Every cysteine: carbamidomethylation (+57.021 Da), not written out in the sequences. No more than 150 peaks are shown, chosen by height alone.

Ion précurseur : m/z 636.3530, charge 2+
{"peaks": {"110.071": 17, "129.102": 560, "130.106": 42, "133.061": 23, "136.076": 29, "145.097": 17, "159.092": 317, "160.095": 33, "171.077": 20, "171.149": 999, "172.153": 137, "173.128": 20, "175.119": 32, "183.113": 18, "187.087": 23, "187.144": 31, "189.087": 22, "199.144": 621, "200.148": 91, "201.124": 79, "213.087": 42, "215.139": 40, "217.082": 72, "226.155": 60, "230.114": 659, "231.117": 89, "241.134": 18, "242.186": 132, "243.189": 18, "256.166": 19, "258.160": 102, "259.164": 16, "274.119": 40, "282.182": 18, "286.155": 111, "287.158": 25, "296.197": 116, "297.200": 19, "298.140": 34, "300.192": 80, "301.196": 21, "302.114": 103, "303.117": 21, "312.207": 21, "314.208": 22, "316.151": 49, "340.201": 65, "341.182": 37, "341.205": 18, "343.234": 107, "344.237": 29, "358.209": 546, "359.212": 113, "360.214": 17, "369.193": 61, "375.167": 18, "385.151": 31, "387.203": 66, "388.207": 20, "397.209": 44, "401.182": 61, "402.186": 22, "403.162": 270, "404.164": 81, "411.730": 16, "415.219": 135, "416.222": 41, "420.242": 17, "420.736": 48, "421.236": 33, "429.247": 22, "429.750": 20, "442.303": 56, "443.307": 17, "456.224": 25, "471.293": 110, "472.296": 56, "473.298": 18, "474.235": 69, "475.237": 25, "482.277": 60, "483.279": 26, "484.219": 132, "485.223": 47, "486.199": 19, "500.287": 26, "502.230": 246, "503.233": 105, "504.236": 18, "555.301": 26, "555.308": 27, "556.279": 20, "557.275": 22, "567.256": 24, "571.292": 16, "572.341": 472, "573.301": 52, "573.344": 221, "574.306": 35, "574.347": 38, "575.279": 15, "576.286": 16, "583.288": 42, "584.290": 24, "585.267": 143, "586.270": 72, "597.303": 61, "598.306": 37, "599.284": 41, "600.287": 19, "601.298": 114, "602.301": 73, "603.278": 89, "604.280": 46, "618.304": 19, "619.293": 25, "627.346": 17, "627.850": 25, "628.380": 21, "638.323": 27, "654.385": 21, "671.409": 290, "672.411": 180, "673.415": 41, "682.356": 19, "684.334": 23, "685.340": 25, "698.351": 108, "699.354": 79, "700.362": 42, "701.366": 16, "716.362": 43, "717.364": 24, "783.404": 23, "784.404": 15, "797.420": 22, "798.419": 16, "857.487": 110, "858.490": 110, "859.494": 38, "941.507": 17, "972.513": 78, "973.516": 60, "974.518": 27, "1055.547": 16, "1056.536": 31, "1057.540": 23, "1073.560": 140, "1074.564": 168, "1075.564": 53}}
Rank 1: VVTDWVTIKPN
Confidence: confident
Modifications: none; Molecular formula: C59H94N14O17; Calculated monoisotopic mass: 1270.6921 Da; Precursor error: -0.5 ppm; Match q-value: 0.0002; Precursor neutral mass: 1270.691 Da
Ion assignments: 133.061 [y1], 159.092 [W immonium], 160.095 [W immonium iso1], 171.149 [a2], 172.153 [a2 iso1], 173.128 [internal-VT-CO], 183.113 [internal-VT-H2O], 187.144 [internal-TI-CO], 189.087 [internal-TD-CO], 199.144 [b2], 200.148 [b2 iso1], 201.124 [internal-VT], 213.087 [y2-NH3], 215.139 [internal-TI], 217.082 [internal-TD], 226.155 [internal-KP], 230.114 [y2], 231.117 [y2 iso1], 242.186 [internal-IK], 243.189 [internal-IK iso1], 258.160 [internal-WV-CO], 259.164 [internal-WV-CO iso1], 274.119 [internal-DW-CO], 282.182 [b3-H2O], 286.155 [internal-WV], 287.158 [internal-WV iso1], 296.197 [internal-VTI-H2O], 297.200 [internal-VTI-H2O iso1], 298.140 [internal-VTD-H2O], 300.192 [b3], 301.196 [b3 iso1], 302.114 [internal-DW], 303.117 [internal-DW iso1], 314.208 [internal-VTI], 316.151 [internal-VTD], 340.201 [y3-H2O], 341.182 [y3-NH3], 341.205 [y3-H2O iso1], 343.234 [internal-TIK], 344.237 [internal-TIK iso1], 358.209 [y3], 359.212 [y3 iso1], 360.214 [y3 iso2], 369.193 [internal-WVT-H2O], 385.151 [internal-TDW-H2O], 387.203 [internal-WVT], 388.207 [internal-WVT iso1], 397.209 [b4-H2O], 401.182 [internal-DWV], 402.186 [internal-DWV iso1], 403.162 [internal-TDW], 404.164 [internal-TDW iso1], 415.219 [b4], 416.222 [b4 iso1], 420.242 [y7-H2O^2+], 420.736 [y7-NH3^2+], 421.236 [y7-NH3^2+ iso1], 429.247 [y7^2+], 429.750 [y7^2+ iso1], 442.303 [internal-VTIK], 443.307 [internal-VTIK iso1], 471.293 [y4], 472.296 [y4 iso1], 473.298 [y4 iso2], 500.287 [internal-WVTI], 502.230 [internal-VTDW], 503.233 [internal-VTDW iso1], 504.236 [internal-VTDW iso2], 555.308 [y5-NH3], 572.341 [y5], 573.301 [a5], 573.344 [y5 iso1], 574.306 [a5 iso1], 574.347 [y5 iso2], 583.288 [b5-H2O], 584.290 [b5-H2O iso1], 601.298 [b5], 602.301 [b5 iso1], 627.346 [p-H2O^2+], 627.850 [p-H2O^2+ iso1], 654.385 [y6-NH3], 671.409 [y6], 672.411 [y6 iso1], 673.415 [y6 iso2], 682.356 [b6-H2O], 783.404 [b7-H2O], 784.404 [b7-H2O iso1], 857.487 [y7], 858.490 [y7 iso1], 859.494 [y7 iso2], 972.513 [y8], 973.516 [y8 iso1], 974.518 [y8 iso2], 1055.547 [y9-H2O], 1056.536 [y9-NH3], 1057.540 [y9-NH3 iso1], 1073.560 [y9], 1074.564 [y9 iso1], 1075.564 [y9 iso2]

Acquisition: Source species: Prevotella intermedia ATCC 25611 = DSM 20706. Sample details: strain: ATCC 25611. The protease here was trypsin. Which instrument? Orbitrap Fusion Lumos.